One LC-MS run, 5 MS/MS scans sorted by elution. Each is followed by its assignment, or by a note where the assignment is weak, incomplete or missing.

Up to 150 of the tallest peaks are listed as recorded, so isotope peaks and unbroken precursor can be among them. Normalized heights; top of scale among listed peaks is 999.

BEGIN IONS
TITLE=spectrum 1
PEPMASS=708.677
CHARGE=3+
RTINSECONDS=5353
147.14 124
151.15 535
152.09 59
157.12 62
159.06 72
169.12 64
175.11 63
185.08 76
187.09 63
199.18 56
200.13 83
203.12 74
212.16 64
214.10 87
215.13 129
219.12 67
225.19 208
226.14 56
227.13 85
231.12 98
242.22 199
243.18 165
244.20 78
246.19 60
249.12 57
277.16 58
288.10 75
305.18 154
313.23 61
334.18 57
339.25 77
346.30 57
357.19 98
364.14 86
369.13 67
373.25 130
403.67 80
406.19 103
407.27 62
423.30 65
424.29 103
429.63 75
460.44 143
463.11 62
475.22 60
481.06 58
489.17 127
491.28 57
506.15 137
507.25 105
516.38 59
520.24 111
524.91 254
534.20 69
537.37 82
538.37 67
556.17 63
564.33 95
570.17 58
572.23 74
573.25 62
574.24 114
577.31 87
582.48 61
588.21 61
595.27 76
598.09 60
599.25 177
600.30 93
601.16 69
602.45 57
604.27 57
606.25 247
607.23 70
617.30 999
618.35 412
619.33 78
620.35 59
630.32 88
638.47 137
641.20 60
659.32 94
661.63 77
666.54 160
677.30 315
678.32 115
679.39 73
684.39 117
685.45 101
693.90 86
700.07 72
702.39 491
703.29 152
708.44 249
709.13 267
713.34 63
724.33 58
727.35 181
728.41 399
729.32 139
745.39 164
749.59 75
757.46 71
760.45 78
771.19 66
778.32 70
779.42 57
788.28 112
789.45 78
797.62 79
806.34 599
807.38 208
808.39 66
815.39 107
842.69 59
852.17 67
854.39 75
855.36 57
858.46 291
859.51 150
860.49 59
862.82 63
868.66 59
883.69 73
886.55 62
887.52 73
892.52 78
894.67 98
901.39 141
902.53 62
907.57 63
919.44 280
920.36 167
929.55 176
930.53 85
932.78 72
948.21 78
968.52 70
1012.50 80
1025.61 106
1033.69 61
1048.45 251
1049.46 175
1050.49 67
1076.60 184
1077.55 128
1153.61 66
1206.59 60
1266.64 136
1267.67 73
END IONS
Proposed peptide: [Acetyl]-VTTM[Oxidation]DAELEFAIQPNTTGK, 75%
Matched peaks:
* 147.14 = y1 +K
* 305.18 = y3 +TG
* 406.19 = y4 +T
* 520.24 = y5 +N
* 617.30 = y6 +P
* 745.39 = y7 +Q
* 373.25 = y7++
* 858.46 = y8 +I
* 929.55 = y9 +A
* 1076.60 = y10 +F
* 491.28 = b4
* 606.25 = b5 +D
* 677.30 = b6 +A
* 806.34 = b7 +E
* 919.44 = b8 +L
* 1048.45 = b9 +E
* 524.91 = b9++
* 1266.64 = b11 +FA
* 187.09 = y2-NH3
* 727.35 = y7-H2O
* 728.41 = y7-NH3
* 225.19 = b2-H2O
* 588.21 = b5-H2O
* 659.32 = b6-H2O
* 788.28 = b7-H2O
* 215.13 = a2
* 901.39 = b8-H2O or b16-H2O++
* 702.39 = p-H2O+++
* 607.23 = b5 isotope
* 618.35 = y6 isotope
* 678.32 = b6 isotope
* 729.32 = y7-NH3 isotope
* 807.38 = b7 isotope
* 859.51 = y8 isotope
* 920.36 = b8 isotope
* 930.53 = y9 isotope
* 1049.46 = b9 isotope
* 1077.55 = y10 isotope
* 1267.67 = b11 isotope

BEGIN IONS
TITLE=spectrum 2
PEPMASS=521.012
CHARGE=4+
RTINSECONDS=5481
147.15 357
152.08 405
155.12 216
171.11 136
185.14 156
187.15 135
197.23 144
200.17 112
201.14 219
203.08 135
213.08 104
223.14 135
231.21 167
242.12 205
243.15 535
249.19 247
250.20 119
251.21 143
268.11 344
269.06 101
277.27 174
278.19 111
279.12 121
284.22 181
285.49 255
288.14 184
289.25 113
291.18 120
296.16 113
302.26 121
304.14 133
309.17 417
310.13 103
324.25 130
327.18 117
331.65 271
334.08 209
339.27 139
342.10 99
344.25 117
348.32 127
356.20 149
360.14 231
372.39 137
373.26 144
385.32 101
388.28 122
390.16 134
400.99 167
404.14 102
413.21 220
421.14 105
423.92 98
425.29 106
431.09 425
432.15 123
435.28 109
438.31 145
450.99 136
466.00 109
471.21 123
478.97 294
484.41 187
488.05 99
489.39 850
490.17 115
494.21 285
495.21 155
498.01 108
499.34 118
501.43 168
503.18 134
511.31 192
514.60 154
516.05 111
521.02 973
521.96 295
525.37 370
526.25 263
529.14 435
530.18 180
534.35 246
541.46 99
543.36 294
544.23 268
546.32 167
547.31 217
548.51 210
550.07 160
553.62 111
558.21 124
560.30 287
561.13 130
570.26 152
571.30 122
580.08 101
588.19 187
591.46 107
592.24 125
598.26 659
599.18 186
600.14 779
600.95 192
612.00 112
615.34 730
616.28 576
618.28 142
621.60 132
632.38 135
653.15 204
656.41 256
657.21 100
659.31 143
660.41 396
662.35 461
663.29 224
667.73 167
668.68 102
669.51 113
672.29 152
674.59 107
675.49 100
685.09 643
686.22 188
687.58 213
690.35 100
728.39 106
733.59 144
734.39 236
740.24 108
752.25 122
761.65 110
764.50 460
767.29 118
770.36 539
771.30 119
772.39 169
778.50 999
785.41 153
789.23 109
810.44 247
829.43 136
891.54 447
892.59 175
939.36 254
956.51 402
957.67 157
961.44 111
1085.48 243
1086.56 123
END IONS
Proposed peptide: [Acetyl]-HEYGSPGILEFFHHQLK, 80%
Matched peaks:
* 147.15 = y1 +K
* 388.28 = y3 +QL
* 525.37 = y4 +H
* 662.35 = y5 +H
* 956.51 = y7 +FF
* 543.36 = y8++ +E
* 600.14 = y9++ +L
* 656.41 = y10++ +I
* 685.09 = y11++ +G
* 733.59 = y12++ +P
* 489.39 = y12+++
* 309.17 = b2 +[Acetyl]-HE
* 529.14 = b4 +YG
* 770.36 = b7 +SPG
* 291.18 = b2-H2O
* 598.26 = b5-H2O
* 152.08 = a1
* 530.18 = b4 isotope
* 599.18 = b5-H2O isotope
* 663.29 = y5 isotope
* 771.30 = b7 isotope
* 957.67 = y7 isotope

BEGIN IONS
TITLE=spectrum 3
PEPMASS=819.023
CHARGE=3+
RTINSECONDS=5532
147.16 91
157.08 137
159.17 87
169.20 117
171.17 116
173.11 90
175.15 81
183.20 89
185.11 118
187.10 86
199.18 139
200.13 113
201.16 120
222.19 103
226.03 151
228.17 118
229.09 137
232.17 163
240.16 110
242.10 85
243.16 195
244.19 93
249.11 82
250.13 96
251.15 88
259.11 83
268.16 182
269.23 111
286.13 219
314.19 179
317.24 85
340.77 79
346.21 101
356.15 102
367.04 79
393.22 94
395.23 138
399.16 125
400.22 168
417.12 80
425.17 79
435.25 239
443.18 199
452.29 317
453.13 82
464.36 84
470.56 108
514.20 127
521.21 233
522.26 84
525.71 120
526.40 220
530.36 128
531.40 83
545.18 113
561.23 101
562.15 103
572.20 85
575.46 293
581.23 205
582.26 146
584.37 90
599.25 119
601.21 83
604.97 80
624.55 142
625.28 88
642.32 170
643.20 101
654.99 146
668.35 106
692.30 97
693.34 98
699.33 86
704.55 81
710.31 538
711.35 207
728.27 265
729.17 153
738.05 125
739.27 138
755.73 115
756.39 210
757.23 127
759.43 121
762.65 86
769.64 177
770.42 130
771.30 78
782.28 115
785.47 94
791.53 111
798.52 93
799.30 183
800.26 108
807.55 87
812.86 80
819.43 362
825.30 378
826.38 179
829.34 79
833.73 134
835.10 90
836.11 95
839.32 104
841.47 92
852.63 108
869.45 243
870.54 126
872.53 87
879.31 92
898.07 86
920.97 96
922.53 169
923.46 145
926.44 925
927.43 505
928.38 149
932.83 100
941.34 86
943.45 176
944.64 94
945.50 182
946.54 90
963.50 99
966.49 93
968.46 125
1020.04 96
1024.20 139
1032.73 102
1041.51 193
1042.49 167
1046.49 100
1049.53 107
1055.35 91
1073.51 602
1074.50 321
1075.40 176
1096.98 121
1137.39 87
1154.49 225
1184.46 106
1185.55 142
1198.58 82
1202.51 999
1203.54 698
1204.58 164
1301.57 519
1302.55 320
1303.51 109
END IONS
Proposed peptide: [Acetyl]-ENPSEEAQNLVEFTDEEGYGR, 60%
Matched peaks:
* 175.15 = y1 +R
* 232.17 = y2 +G
* 395.23 = y3 +Y
* 452.29 = y4 +G
* 710.31 = y6 +EE
* 825.30 = y7 +D
* 926.44 = y8 +T
* 1073.51 = y9 +F
* 1202.51 = y10 +E
* 1301.57 = y11 +V
* 829.34 = y14++ +QNL
* 286.13 = b2 +[Acetyl]-EN
* 599.25 = b5 +PSE
* 728.27 = b6 +E
* 799.30 = b7 +A
* 1041.51 = b9 +QN
* 1154.49 = b10 +L
* 157.08 = y1-H2O
* 435.25 = y4-NH3
* 693.34 = y6-NH3
* 782.28 = b7-NH3
* 581.23 = y5 or b5-H2O
* 692.30 = y6-H2O or b12++
* 711.35 = y6 isotope
* 729.17 = b6 isotope
* 800.26 = b7 isotope
* 826.38 = y7 isotope
* 1074.50 = y9 isotope
* 1203.54 = y10 isotope
* 1302.55 = y11 isotope

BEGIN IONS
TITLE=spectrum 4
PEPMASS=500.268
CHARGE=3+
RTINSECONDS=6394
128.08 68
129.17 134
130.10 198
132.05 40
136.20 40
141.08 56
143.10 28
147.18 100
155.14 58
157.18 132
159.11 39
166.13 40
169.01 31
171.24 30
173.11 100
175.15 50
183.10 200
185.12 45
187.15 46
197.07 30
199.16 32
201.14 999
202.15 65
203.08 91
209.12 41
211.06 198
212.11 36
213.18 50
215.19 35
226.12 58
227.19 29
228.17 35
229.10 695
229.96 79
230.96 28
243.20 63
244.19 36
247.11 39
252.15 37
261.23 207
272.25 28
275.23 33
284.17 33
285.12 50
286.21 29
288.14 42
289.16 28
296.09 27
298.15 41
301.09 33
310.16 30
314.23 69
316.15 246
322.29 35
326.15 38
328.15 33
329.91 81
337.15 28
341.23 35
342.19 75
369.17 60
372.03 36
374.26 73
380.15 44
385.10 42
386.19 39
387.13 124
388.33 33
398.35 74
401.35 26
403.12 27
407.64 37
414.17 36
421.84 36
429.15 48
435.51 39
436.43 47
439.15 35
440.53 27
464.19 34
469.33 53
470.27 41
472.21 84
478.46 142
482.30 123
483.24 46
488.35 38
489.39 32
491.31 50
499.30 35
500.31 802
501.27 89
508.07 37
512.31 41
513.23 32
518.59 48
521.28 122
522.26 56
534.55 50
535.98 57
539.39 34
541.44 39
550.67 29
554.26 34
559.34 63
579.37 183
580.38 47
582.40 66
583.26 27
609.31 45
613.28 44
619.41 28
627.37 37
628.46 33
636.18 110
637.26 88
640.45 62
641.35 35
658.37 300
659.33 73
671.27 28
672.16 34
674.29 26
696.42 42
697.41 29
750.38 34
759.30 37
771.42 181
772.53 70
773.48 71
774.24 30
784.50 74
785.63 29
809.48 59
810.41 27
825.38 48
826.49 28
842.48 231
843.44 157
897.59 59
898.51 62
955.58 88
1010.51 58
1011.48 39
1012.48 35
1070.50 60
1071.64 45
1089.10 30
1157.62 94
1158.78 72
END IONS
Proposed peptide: [Acetyl]-DALSDLALHFLNK, 80%
Matched peaks:
* 147.18 = y1 +K
* 261.23 = y2 +N
* 374.26 = y3 +L
* 521.28 = y4 +F
* 658.37 = y5 +H
* 329.91 = y5++
* 771.42 = y6 +L
* 842.48 = y7 +A
* 955.58 = y8 +L
* 478.46 = y8++
* 1070.50 = y9 +D
* 1157.62 = y10 +S
* 579.37 = y10++
* 636.18 = y11++ +L
* 229.10 = b2 +[Acetyl]-DA
* 342.19 = b3 +L
* 429.15 = b4 +S
* 129.17 = y1-H2O
* 211.06 = b2-H2O
* 201.14 = a2
* 130.10 = a1 or y1-NH3
* 522.26 = y4 isotope
* 659.33 = y5 isotope
* 772.53 = y6 isotope
* 843.44 = y7 isotope
* 1071.64 = y9 isotope
* 1158.78 = y10 isotope

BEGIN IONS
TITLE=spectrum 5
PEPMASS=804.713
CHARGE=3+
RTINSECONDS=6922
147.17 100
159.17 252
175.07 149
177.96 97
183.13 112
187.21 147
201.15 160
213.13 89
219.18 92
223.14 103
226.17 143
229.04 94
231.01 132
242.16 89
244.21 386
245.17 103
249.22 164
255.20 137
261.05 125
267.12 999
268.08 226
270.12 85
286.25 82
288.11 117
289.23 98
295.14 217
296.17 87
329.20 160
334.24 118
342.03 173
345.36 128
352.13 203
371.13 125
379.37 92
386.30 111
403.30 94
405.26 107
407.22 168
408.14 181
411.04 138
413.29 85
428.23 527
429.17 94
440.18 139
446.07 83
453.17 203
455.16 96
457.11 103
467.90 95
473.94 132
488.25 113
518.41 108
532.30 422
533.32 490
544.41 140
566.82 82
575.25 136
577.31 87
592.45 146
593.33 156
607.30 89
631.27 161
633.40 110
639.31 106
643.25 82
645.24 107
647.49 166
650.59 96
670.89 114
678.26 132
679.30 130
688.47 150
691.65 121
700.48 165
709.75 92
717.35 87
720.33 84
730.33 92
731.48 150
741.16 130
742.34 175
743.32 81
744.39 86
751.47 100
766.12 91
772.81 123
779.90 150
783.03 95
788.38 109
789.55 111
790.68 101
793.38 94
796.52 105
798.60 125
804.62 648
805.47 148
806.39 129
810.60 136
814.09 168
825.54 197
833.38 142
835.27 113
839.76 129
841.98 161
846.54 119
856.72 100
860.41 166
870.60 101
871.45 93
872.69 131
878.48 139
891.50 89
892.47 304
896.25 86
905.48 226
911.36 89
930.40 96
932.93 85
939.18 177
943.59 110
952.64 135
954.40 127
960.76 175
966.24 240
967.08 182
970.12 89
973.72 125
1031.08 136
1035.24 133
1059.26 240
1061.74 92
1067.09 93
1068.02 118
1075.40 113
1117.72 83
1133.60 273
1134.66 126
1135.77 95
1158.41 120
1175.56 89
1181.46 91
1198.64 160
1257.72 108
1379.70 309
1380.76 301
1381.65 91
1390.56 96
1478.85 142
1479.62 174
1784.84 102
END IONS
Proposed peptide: FFGEFTGFVDMC[Nethylmaleimide]VQHIPSPK via the M+1 peak, 99%
Calculated monoisotopic mass: 2410.1126 Da; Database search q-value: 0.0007; Order not fixed by the main ion series: G7-V9, D10-M11, V13-I16, P17-S18
Matched peaks:
* 147.17 = y1 +K
* 244.21 = y2 +P
* 428.23 = y4 +PS
* 905.48 = y8
* 1133.60 = y9 +C[Nethylmaleimide]
* 1379.70 = y11 +DM
* 841.98 = y14++ +GFV
* 892.47 = y15++ +T
* 966.24 = y16++ +F
* 1059.26 = y18++ +GE
* 295.14 = b2 +FF
* 352.13 = b3 +G
* 226.17 = y2-H2O
* 267.12 = a2
* 429.17 = y4 isotope
* 1134.66 = y9 isotope
* 1380.76 = y11 isotope

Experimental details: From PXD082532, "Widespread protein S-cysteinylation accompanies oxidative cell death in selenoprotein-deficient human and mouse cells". Species listed for the study: Homo sapiens and Mus musculus. In situ TCA precipitation, lysis with NEM thiol blocking, acetone re-precipitation, in-gel trypsin digestion; C18 nanoLC 130-min gradient, Orbitrap Fusion Lumos with FAIMS (-40/-55/-70 V), DDA with HCD and ion-trap MS2. Experimental condition: extract: in-gel tryptic digest. The protease here was trypsin. Fragment spectra were generated by HCD and measured on Orbitrap Fusion Lumos. The fragment scans are low resolution (about ±0.5 m/z).